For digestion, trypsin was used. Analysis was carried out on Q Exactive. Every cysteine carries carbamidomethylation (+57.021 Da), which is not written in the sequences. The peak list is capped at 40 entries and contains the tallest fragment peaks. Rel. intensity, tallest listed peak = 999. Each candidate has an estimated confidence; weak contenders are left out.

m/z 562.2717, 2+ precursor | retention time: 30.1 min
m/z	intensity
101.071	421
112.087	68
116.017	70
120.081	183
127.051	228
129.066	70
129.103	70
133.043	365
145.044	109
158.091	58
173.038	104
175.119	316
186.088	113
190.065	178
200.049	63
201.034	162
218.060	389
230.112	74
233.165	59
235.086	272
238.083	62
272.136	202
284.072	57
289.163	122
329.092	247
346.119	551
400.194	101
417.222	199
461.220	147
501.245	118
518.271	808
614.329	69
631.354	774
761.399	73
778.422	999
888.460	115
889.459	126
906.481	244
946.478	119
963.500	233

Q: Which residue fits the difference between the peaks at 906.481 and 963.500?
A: The difference is 57.019, which corresponds to glycine (G), residue mass 57.021.

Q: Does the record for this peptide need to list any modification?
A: None to report.

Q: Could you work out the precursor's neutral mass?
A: By the relation M = (m/z − 1.00728) × 2, M is 1122.529 Da.

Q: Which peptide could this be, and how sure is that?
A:
- CGQFLTQNR | almost certain

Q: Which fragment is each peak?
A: immonium Q at 101.07, immonium R-NH3 at 112.09, immonium F at 120.08, a1 at 133.04, y1-NH3 at 158.09, y1 at 175.12, internal GQ at 186.09, a2 at 190.07, b2-H2O at 200.05, b2 at 218.06, y2-NH3 at 272.14, y2 at 289.16, b3-NH3 at 329.09, b3 at 346.12, y3-NH3 at 400.19, y3 at 417.22, y4-NH3 at 501.25, y4 at 518.27, y5-NH3 at 614.33, y5 at 631.35, y6-NH3 at 761.40, y6 at 778.42, y7-NH3 at 889.46, y7 at 906.48, y8-NH3 at 946.48, y8 at 963.50